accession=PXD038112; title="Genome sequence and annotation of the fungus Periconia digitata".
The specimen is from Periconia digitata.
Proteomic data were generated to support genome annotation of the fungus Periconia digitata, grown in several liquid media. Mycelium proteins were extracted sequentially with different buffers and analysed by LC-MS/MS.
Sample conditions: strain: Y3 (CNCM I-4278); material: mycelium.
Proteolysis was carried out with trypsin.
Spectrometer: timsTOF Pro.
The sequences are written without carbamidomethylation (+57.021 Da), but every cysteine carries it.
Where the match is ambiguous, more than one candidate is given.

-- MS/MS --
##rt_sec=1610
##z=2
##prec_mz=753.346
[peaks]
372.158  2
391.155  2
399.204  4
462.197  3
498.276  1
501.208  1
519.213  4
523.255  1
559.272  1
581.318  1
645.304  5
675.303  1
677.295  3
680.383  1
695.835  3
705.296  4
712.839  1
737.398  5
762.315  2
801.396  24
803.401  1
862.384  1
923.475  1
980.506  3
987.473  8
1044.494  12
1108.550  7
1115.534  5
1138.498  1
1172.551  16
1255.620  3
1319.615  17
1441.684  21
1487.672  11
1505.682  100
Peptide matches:
1. DAFGAGWGVM[+15.9949]VSHR (prob. 0.99)
Protein: Enolase (PDIGIT_LOCUS14994, A0A9W4XRQ3) | Location: 363-376 | Taxon: Periconia digitata | Observed mass: 1504.677 Da
Marked peaks: b4 at 391.155 | y3 at 399.204 | b5 at 462.197 | y4 at 498.276 | b6-18 at 501.208 | b6 at 519.213 | y5 at 645.304 | a7 at 677.295 | y13(2+) at 695.835 | b7 at 705.296 | y7-64 at 737.398 | b8 at 762.315 | y7 at 801.396 | y8-64 at 923.475 | y8 at 987.473 | y9 at 1044.494 | y11-64 at 1108.550 | y10 at 1115.534 | y11 at 1172.551 | y12-64 at 1255.620 | y12 at 1319.615 | prec at 1505.682